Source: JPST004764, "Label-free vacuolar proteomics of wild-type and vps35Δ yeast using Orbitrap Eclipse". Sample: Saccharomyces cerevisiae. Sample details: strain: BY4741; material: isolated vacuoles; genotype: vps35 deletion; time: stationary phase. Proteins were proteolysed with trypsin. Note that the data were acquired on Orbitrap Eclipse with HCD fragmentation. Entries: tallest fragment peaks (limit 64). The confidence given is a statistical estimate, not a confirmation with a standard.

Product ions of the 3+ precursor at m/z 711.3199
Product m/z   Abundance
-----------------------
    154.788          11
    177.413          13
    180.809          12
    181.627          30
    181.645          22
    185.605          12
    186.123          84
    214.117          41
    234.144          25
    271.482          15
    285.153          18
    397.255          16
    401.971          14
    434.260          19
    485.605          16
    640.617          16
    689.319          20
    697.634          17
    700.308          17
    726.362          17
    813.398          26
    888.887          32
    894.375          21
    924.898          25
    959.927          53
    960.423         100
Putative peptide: NVAAHDSGHDSDLSYESLSK (0.90)
Modifications: none; Error: -3.5 ppm; Matched intensity: 60%; From protein: Alpha-1,2-mannosyltransferase MNN5 (MNN5, P46982); Measured neutral mass: 2130.938 Da; Order not fixed by the main ion series: N1-V2, H5-L13, Y15-E16, S17-L18, S19-K20
Peak labels:
186.123  a2
214.117  b2
234.144  y2
285.153  b3
434.260  y4
726.362  y6
813.398  y7
888.887  y16(2+)
959.927  y18(2+)
960.423  y18(2+) iso1